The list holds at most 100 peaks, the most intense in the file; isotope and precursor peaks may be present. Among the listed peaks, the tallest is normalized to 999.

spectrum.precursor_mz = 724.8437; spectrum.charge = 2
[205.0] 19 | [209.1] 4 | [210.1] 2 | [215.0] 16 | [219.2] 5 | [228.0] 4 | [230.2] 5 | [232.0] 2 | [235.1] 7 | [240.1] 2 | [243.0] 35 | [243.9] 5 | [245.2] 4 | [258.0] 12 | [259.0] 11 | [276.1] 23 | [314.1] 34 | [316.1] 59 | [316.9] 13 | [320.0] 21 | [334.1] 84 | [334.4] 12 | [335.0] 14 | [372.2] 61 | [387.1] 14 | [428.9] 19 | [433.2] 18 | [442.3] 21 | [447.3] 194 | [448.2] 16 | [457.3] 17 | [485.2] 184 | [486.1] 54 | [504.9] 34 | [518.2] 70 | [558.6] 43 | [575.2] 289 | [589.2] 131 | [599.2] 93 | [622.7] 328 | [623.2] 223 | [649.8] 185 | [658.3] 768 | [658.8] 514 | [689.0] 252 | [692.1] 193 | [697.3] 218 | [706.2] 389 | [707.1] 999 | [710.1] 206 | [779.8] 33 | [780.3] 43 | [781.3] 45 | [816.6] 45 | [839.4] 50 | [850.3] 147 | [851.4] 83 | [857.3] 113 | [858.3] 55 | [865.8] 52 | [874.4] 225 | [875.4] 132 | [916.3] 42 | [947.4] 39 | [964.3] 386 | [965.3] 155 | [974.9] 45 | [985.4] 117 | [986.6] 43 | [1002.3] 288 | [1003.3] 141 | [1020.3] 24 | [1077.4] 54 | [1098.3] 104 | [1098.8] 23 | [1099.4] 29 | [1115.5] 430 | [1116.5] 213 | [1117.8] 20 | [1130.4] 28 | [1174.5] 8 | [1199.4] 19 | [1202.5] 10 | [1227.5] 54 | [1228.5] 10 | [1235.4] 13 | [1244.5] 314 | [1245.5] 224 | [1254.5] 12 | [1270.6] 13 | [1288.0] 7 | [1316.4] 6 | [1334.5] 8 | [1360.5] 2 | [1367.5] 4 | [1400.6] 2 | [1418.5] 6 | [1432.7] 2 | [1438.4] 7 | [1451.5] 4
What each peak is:
b9	1115.5
y8	964.3
b10	1244.5
y5	575.2
b8	1002.3
b7	874.4
b10+i	1245.5
b9+i	1116.5
y4	447.3
b4	485.2
y8+i	965.3
y7	850.3
b8+i	1003.3
b7+i	875.4
b8-NH3	985.4
b7-NH3	857.3
b5	599.2
y3	334.1
y7+i	851.4
b3	372.2
y3-H2O	316.1
b7-NH3+i	858.3
b4+i	486.1
b10-NH3	1227.5
y9	1077.4
b8-NH3+i	986.6
y8-NH3	947.4
y2	205.0
y4+i	448.2
b10-NH3+i	1228.5
Best hit: AWNLNQFQIEAD (99%)
Mods: none
Chemical formula: C65H93N17O21
Calculated mass: 1447.6732 Da
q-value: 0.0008
Source protein: Small ribosomal subunit protein RACK1 (ASC1, P38011)
Organism: Saccharomyces cerevisiae
Specificity: one end was not made by the enzyme
Order taken from the database: A1-N3, Q6-F7, A11-D12

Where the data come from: The origin of the sample is Saccharomyces cerevisiae. Sample conditions: material: Rad3-protein A immunoprecipitate (TFIIH) from whole-cell extract; medium: CSM minus leucine; extract: IgG pull-down, TEV elution, trypsin digest. Proteins were subjected to digestion with trypsin. Acquisition was done on Orbitrap Eclipse. The fragment scans are low resolution (about ±0.5 m/z).